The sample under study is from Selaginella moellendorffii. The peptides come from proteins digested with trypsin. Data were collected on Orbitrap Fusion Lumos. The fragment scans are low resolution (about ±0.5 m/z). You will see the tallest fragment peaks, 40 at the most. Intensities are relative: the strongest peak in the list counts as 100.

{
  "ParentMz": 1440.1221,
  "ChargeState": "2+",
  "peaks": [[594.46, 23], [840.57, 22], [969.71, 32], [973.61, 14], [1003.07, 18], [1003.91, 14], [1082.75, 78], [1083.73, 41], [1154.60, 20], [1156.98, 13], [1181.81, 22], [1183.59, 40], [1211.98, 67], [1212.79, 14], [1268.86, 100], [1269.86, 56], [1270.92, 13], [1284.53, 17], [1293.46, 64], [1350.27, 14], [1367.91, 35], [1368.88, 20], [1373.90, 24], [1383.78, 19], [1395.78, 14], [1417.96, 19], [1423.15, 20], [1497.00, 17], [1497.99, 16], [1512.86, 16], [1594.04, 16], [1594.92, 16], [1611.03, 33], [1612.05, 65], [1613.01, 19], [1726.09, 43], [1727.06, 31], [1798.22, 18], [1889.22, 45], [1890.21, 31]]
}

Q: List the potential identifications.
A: FFYGPDTYYDNEVSVLEMDGQFDK
Confidence: very strong, 99%

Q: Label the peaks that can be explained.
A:
| m/z | ion |
|---|---|
| 594.46 | y5 or b5-H2O |
| 840.57 | y7 |
| 969.71 | y8 |
| 973.61 | b8-H2O |
| 1082.75 | y9 |
| 1083.73 | y9 isotope |
| 1154.60 | b9 |
| 1181.81 | y10 |
| 1211.98 | y21²⁺ |
| 1268.86 | y11 |
| 1284.53 | y22-H2O²⁺ |
| 1293.46 | y22²⁺ |
| 1367.91 | y12 |
| 1368.88 | y12 isotope |
| 1383.78 | b11 |
| 1497.00 | y13 |
| 1497.99 | y13 isotope |
| 1512.86 | b12 |
| 1594.04 | b13-H2O or y14-NH3 |
| 1611.03 | y14 |
| 1612.05 | b13 |
| 1613.01 | b13 isotope |
| 1726.09 | y15 |
| 1727.06 | y15 isotope |
| 1798.22 | b15 |
| 1889.22 | y16 |
| 1890.21 | y16 isotope |